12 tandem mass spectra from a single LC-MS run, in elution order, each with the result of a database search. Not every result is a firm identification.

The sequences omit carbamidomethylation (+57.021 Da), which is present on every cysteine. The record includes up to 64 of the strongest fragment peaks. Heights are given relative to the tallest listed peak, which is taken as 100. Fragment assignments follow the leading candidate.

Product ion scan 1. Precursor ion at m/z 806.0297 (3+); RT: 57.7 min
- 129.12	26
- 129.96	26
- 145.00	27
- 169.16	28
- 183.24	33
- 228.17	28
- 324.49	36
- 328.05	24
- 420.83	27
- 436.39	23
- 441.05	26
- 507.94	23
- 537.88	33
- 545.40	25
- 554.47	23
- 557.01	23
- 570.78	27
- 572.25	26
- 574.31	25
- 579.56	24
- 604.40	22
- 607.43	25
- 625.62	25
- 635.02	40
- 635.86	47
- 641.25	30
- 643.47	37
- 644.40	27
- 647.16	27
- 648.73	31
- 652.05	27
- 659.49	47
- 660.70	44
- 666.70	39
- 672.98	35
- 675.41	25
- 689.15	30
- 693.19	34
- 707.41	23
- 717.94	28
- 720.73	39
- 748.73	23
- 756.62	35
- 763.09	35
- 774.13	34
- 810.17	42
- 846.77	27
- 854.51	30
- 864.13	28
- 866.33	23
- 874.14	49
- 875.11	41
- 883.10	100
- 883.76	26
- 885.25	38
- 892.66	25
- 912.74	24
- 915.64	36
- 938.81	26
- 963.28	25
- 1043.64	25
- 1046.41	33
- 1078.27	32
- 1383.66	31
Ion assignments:
y1-H2O 129.12
b2 228.17
y13^3+ 537.88
y4 545.40
y10^2+ 635.02
y5 659.49
y12^2+ 756.62
y14^2+ 854.51
y15^2+ 883.10
y11 1383.66
Top candidate: INT[Phospho]NEGPVQDNENHDNEIRK
Match confidence: very likely, 90%
Other contenders: none
Modifications: phosphorylation on T3 | Precursor error: +9.1 ppm | Share of listed intensity explained: 20% | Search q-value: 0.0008 | Taxon: Saccharomyces cerevisiae | Residues the ladder does not order: I1-N2, T3-E5, N11-D15, E17-K20

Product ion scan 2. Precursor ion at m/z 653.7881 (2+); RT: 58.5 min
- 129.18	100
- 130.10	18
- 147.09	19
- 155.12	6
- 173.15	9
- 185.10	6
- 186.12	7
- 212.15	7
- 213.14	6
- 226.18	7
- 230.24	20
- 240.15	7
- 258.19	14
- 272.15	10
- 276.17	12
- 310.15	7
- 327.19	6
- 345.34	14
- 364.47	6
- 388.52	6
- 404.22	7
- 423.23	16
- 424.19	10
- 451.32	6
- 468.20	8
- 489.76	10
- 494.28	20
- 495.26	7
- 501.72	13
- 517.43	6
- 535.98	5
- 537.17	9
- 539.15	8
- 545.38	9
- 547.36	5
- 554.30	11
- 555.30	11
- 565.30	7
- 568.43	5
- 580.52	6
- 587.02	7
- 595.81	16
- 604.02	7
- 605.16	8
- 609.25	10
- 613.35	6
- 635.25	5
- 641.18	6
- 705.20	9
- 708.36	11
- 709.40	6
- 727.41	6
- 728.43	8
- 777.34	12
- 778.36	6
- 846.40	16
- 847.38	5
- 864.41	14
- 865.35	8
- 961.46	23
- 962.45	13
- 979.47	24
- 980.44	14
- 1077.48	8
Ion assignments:
y1-H2O 129.18
y1 147.09
b2-H2O 212.15
b2 230.24
y2-H2O 258.19
y2 276.17
b3-H2O 327.19
a4 404.22
y3 423.23
y4 494.28
y4 13C 495.26
y9^2+ 539.15
y10-H3PO4^2+ 554.30
y5 609.25
y6 708.36
y6 13C 709.40
y7-H3PO4 777.34
y7-H3PO4 13C 778.36
y8-H3PO4 864.41
y8-H3PO4 13C 865.35
y9-H3PO4 979.47
y9-H3PO4 13C 980.44
y9 1077.48
Top candidate: TKDSS[Phospho]VDAFEK
Match confidence: toss-up, 60%
Other contenders: TKDS[Phospho]SVDAFEK, long shot, 35%
Same sequence; the site is what is uncertain.
Taxon: Saccharomyces cerevisiae

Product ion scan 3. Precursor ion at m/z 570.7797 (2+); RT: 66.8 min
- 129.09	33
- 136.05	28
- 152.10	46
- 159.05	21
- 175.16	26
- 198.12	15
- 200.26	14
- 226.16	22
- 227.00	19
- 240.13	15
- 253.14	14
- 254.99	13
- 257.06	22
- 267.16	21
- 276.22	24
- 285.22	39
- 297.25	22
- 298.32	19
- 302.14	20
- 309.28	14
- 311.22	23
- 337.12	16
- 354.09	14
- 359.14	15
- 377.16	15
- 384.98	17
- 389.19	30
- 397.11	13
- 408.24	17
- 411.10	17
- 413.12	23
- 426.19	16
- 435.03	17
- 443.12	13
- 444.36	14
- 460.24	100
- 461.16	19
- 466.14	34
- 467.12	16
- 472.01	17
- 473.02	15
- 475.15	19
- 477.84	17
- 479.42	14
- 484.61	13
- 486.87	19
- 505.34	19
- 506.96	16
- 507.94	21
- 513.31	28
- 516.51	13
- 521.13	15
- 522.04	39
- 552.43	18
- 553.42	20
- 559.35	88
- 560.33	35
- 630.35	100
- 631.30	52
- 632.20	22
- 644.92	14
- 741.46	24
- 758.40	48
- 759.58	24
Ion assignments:
y1 175.16
b2 254.99
y2 276.22
b3-H3PO4 285.22
y3 389.19
b4-H3PO4 413.12
y4 460.24
y4 13C 461.16
parent-H3PO4^2+ 522.04
y5 559.35
y5 13C 560.33
y6 630.35
y6 13C 631.30
y7 758.40
y7 13C 759.58
Top candidate: S[Phospho]SQQAVAITR
Match confidence: toss-up, 50%
Other contenders: SS[Phospho]QQAVAITR, toss-up, 50%
Same sequence; the site is what is uncertain.
Taxon: Saccharomyces cerevisiae

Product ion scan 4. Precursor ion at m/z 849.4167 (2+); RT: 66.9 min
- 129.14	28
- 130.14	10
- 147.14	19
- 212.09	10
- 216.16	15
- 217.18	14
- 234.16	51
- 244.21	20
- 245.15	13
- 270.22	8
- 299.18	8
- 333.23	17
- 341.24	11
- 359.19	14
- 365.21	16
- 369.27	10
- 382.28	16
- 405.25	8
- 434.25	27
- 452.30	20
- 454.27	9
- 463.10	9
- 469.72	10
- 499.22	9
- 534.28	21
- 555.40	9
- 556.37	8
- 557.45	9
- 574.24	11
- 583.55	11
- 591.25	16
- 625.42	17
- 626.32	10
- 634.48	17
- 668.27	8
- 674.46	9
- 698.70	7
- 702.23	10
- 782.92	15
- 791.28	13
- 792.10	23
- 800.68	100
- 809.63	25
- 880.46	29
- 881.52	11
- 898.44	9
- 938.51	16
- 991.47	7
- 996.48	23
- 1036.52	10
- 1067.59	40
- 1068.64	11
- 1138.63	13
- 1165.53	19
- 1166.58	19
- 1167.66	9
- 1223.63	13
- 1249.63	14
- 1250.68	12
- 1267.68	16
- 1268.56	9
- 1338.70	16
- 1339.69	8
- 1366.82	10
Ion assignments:
a1 or y1-H2O 129.14
y1 147.14
y2-H2O 216.16
y2 234.16
b2 270.22
y3 333.23
a3 341.24
b3 369.27
b7-H3PO4^2+ 405.25
y4 434.25
b4-H3PO4 452.30
b7^2+ 454.27
b8-H3PO4^2+ 469.72
b9-H3PO4^2+ 534.28
b11-H3PO4^2+ 634.48
parent-H3PO4^2+ 800.68
b8-H3PO4 938.51
b8 1036.52
b9-H3PO4 1067.59
b9-H3PO4 13C 1068.64
b9 1165.53
b11-H3PO4 1267.68
b11-H3PO4 13C 1268.56
Top candidate: RIVT[Phospho]NNEEEVTVSK
Match confidence: near certain, 99%
Other contenders: none
Modifications: phosphorylation on T4 | Precursor error: +9.2 ppm | Share of listed intensity explained: 48% | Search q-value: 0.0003 | Taxon: Saccharomyces cerevisiae | Residues the ladder does not order: R1-I2, T4-E7

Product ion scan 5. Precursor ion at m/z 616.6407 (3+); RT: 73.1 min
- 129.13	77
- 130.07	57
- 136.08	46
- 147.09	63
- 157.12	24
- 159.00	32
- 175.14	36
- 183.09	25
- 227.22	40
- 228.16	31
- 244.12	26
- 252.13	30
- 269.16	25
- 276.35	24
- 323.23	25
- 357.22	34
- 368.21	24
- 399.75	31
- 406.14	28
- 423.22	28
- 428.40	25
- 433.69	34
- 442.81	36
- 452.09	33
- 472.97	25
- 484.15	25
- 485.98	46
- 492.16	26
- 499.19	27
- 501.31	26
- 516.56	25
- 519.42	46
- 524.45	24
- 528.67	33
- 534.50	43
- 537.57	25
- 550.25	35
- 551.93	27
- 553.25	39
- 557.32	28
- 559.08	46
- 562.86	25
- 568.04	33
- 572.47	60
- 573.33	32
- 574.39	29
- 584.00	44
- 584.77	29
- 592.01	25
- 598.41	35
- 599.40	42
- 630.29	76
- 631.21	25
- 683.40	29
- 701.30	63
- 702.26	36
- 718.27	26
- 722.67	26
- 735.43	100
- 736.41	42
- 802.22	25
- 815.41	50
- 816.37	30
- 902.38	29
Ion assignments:
a1 or y1-H2O 129.13
imm(Y) 136.08
y1 147.09
b2 244.12
y6-H3PO4^2+ 368.21
b9^2+ 452.09
b10-H2O^2+ 499.19
parent-H3PO4^3+ 584.00
b6 630.29
b6 13C 631.21
b7-H2O 683.40
b7 701.30
b7 13C 702.26
b13^2+ 722.67
y6-H3PO4 735.43
y6-H3PO4 13C 736.41
b8 815.41
b8 13C 816.37
b9 902.38
Top candidate: RSDLTGANSIYS[Phospho]VEKK
Match confidence: very likely, 90%
Other contenders: RSDLTGANS[Phospho]IYSVEKK, long shot, 5%
Same sequence; the site is what is uncertain.
Modifications: phosphorylation on S12 | Precursor error: +9.5 ppm | Share of listed intensity explained: 37% | Taxon: Saccharomyces cerevisiae | Residues the ladder does not order: R1-S2, D3-G6, I10-V13, E14-K15

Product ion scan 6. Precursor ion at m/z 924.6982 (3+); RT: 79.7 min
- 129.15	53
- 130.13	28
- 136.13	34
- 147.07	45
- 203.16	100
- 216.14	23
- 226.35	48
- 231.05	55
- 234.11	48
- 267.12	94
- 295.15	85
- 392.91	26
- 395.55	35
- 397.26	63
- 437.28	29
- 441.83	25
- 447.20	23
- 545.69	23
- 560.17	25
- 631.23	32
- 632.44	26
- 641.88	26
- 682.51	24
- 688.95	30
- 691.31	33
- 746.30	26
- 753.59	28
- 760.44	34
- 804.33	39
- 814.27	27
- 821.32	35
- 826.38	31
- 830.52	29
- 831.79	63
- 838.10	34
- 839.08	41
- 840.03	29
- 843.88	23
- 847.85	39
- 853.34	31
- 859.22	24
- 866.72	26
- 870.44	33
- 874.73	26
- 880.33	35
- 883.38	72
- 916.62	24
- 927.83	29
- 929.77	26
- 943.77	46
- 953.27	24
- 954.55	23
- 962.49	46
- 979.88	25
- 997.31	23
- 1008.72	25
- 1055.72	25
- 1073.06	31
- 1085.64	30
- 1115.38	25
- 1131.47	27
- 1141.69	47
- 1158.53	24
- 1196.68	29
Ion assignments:
y1-H2O 129.15
imm(Y) 136.13
y1 147.07
y2-H2O 216.14
y2 234.11
a2 267.12
b2 295.15
y3 397.26
y4 560.17
y5 631.23
y6 746.30
b15-H3PO4^2+ 839.08
y7 883.38
Top candidate: M[Oxidation]FTS[Phospho]TS[Phospho]PRNSSSLDSDHDAYYSK
Match confidence: long shot, 10%
Other contenders: M[Oxidation]FTST[Phospho]S[Phospho]PRNSSSLDSDHDAYYSK, long shot, 5%; M[Oxidation]FT[Phospho]STS[Phospho]PRNSSSLDSDHDAYYSK, long shot, 5%; M[Oxidation]FTSTS[Phospho]PRNSSS[Phospho]LDSDHDAYYSK, long shot, 5%
Same sequence; the site is what is uncertain.

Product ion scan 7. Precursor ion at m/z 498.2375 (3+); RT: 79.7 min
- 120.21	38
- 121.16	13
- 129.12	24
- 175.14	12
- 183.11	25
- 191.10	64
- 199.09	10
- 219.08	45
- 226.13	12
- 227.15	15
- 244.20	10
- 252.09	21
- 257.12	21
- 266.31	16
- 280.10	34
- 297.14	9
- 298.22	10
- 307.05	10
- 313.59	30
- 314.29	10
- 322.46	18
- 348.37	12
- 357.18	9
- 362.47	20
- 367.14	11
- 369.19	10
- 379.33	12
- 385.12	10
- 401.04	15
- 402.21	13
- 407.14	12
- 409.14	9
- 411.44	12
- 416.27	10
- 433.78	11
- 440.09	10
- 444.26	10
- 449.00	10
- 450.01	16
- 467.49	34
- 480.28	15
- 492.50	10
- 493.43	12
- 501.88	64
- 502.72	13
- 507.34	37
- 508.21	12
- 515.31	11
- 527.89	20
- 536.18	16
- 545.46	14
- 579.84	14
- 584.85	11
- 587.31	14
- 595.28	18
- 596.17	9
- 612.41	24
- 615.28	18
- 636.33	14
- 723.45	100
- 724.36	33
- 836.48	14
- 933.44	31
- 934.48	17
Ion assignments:
imm(F) 120.21
a2 191.10
b2 219.08
b6-H3PO4^2+ 280.10
y6^2+ 362.47
y8^2+ 467.49
parent-H2O^3+ 492.50
y9-H3PO4^2+ 501.88
y4 507.34
y4 13C 508.21
y10-H3PO4^2+ 545.46
y5 636.33
y6 723.45
y6 13C 724.36
y7 836.48
y8 933.44
y8 13C 934.48
Top candidate: FASSS[Phospho]PISEGFRK
Match confidence: very likely, 90%
Other contenders: FASS[Phospho]SPISEGFRK, long shot, 5%
Same sequence; the site is what is uncertain.
Modifications: phosphorylation on S5 | Precursor error: +9.9 ppm | Share of listed intensity explained: 47% | Taxon: Saccharomyces cerevisiae | Residues the ladder does not order: F1-A2, S3-S5, G10-K13

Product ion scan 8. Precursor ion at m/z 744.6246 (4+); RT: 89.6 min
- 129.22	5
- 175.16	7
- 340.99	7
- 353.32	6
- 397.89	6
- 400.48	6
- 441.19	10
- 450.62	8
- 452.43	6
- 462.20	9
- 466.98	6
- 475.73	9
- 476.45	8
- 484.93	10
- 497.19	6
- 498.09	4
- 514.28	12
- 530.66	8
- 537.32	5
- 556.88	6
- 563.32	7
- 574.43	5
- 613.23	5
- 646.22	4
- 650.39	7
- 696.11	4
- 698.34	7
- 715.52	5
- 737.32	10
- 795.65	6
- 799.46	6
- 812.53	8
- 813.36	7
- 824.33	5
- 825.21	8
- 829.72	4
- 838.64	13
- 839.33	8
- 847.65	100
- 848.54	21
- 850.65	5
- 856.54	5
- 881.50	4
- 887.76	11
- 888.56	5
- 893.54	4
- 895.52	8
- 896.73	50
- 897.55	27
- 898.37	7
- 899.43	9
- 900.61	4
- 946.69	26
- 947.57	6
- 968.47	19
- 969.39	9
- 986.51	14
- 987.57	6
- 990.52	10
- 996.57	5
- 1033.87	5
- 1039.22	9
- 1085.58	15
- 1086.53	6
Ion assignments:
y1 175.16
y4 462.20
b10-H2O^2+ 484.93
b5 514.28
y5 563.32
y6 650.39
b7 698.34
y7 737.32
b8 812.53
y8 824.33
y15^2+ 847.65
b9-H2O 881.50
y9 895.52
y16^2+ 896.73
b9 899.43
b9 13C 900.61
b10-H2O 968.47
b10-H2O 13C 969.39
b10 986.51
b10 13C 987.57
y19^2+ 1039.22
b11 1085.58
b11 13C 1086.53
Top candidate: KGTINPSNSSVVPVRVSY[Phospho]DASSSTSTVR
Match confidence: toss-up, 50%
Other contenders: KGTINPSNSSVVPVRVS[Phospho]YDASSSTSTVR, toss-up, 45%
Same sequence; the site is what is uncertain.
Taxon: Saccharomyces cerevisiae

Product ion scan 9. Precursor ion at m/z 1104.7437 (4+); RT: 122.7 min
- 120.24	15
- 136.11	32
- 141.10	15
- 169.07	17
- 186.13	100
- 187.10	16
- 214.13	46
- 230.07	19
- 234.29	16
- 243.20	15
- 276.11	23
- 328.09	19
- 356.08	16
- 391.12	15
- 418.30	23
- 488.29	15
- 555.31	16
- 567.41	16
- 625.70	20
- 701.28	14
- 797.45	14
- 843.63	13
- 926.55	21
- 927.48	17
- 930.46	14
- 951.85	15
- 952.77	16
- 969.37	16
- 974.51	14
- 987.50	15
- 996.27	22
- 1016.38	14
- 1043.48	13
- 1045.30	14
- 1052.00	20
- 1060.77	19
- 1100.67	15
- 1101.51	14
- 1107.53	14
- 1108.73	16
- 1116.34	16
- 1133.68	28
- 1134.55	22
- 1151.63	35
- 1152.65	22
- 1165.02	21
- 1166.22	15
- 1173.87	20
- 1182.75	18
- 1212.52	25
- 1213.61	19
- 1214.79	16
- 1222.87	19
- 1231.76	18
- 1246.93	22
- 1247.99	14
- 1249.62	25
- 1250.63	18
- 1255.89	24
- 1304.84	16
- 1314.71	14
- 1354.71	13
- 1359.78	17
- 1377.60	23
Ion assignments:
imm(F) 120.24
imm(Y) 136.11
a2 186.13
b2 214.13
y2 234.29
b3 328.09
y4 418.30
y5 555.31
b7 701.28
y9-H3PO4 926.55
y11-H3PO4 1151.63
y11 1249.62
y11 13C 1250.63
y23-H3PO4^2+ 1304.84
Top candidate: NVNDGNSLDFQYTNQFNEES[Phospho]EASRLLTPQT[Phospho]SSNHALSK
Match confidence: long shot, 10%
Other contenders: NVNDGNSLDFQYTNQFNEES[Phospho]EASRLLTPQTS[Phospho]SNHALSK, long shot, 10%; NVNDGNSLDFQYTNQFNEES[Phospho]EASRLLTPQTSS[Phospho]NHALSK, long shot, 10%; NVNDGNSLDFQYTNQFNEESEAS[Phospho]RLLTPQT[Phospho]SSNHALSK, long shot, 5%
Same sequence; the site is what is uncertain.

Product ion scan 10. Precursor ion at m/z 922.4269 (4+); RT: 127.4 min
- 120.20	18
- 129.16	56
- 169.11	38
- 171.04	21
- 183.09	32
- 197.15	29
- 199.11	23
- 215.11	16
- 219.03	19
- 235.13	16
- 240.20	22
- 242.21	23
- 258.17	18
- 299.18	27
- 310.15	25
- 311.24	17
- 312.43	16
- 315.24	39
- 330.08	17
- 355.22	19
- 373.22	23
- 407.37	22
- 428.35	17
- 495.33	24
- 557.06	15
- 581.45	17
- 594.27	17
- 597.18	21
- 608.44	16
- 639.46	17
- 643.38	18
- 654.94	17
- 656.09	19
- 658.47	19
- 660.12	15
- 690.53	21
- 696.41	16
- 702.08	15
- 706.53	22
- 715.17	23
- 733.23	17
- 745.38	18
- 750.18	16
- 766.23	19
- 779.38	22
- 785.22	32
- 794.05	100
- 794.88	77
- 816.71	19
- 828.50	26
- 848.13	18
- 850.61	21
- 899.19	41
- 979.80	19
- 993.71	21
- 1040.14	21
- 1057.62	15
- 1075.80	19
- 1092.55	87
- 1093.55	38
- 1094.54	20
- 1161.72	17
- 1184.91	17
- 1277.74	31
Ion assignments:
imm(F) 120.20
y1-H2O 129.16
b2-H2O 240.20
b2 258.17
b8-H3PO4^2+ 407.37
y13^2+ 639.46
y15^2+ 745.38
y8 779.38
y16^2+ 794.05
y17^2+ 850.61
y18^2+ 899.19
y11 1092.55
y11 13C 1093.55
y13 1277.74
Top candidate: EKSNS[Phospho]PTSFFDGSASST[Phospho]PIPVLGKPTDATGNTTSK
Match confidence: long shot, 15%
Other contenders: EKS[Phospho]NS[Phospho]PTSFFDGSASSTPIPVLGKPTDATGNTTSK, long shot, 15%; EKSNS[Phospho]PTSFFDGSAS[Phospho]STPIPVLGKPTDATGNTTSK, long shot, 10%; EKSNS[Phospho]PTSFFDGSASS[Phospho]TPIPVLGKPTDATGNTTSK, long shot, 10%
Same sequence; the site is what is uncertain.

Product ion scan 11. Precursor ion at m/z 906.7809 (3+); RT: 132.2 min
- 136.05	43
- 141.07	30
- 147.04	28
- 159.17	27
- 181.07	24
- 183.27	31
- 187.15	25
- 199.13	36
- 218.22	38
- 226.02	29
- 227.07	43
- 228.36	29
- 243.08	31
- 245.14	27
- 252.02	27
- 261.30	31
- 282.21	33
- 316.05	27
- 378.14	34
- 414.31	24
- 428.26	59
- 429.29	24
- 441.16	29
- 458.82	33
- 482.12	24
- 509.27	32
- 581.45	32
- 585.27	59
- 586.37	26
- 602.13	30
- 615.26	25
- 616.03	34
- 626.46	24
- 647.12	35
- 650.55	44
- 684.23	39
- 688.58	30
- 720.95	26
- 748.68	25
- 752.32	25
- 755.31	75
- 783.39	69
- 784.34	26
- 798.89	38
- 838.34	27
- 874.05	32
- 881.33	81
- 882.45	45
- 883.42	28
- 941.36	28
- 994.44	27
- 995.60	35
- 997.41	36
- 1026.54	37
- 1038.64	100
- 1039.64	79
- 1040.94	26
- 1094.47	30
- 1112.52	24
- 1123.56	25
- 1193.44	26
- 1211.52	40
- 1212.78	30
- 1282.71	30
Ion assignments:
y1 147.04
b2-H2O 226.02
y7^2+ 378.14
y3 441.16
a4 482.12
y5 585.27
y5 13C 586.37
y6 684.23
b6 752.32
y7 755.31
b7-H3PO4 783.39
b7-H3PO4 13C 784.34
y15^2+ 798.89
parent-H3PO4^3+ 874.05
b7 881.33
b7 13C 882.45
y9 941.36
b8 994.44
y10 1038.64
y10 13C 1039.64
y19^2+ 1040.94
b10-H3PO4 1112.52
b9 1123.56
b10-NH3 1193.44
b11-H3PO4 1211.52
Top candidate: RSVS[Phospho]EIEIESVQDQPSVAVGSFFK
Match confidence: likely, 65%
Other contenders: RS[Phospho]VSEIEIESVQDQPSVAVGSFFK, long shot, 35%
Same sequence; the site is what is uncertain.
Taxon: Saccharomyces cerevisiae

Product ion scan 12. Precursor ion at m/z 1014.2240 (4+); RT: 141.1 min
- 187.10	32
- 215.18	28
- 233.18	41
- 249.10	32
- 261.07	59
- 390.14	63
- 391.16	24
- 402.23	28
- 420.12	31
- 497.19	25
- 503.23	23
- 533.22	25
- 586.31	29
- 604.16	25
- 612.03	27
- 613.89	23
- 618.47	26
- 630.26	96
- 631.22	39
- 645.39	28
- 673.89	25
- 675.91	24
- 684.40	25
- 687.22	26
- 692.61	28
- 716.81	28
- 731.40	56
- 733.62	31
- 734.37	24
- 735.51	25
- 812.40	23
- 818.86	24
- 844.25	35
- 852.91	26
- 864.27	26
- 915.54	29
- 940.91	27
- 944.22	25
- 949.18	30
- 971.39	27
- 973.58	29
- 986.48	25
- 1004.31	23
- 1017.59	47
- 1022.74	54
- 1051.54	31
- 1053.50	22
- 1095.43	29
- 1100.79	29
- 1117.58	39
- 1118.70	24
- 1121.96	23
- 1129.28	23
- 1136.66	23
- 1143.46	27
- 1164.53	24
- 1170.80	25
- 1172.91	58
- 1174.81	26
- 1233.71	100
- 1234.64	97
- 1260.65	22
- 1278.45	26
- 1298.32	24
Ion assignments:
a2 187.10
b2 215.18
y4 533.22
y5 630.26
y5 13C 631.22
y11^2+ 673.89
b13^2+ 692.61
y6 731.40
y7 844.25
y8 973.58
b11-H3PO4 1117.58
b11-H3PO4 13C 1118.70
y9 1136.66
y10 1233.71
y10 13C 1234.64
Top candidate: ITSGSEDKEST[Phospho]PATFITGGDAFNSVDIPYELTPEEQK
Match confidence: long shot, 30%
Other contenders: ITSGSEDKES[Phospho]TPATFITGGDAFNSVDIPYELTPEEQK, long shot, 15%; ITSGS[Phospho]EDKESTPATFITGGDAFNSVDIPYELTPEEQK, long shot, 10%; ITS[Phospho]GSEDKESTPATFITGGDAFNSVDIPYELTPEEQK, long shot, 10%
Same sequence; the site is what is uncertain.

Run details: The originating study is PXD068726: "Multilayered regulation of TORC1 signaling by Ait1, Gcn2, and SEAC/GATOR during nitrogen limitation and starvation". The sample was obtained from Saccharomyces cerevisiae. Proteins reduced/alkylated (TCEP, iodoacetamide), digested with LysC then trypsin, C18 desalted, phosphopeptides enriched with Ti(IV)-IMAC (flow-through kept for total protein); label-free LC-MS/MS on Orbitrap Fusion Lumos. Cleaved with trypsin. These spectra were measured on Orbitrap Fusion Lumos. Fragment masses are of low resolution, good to about 0.5 m/z.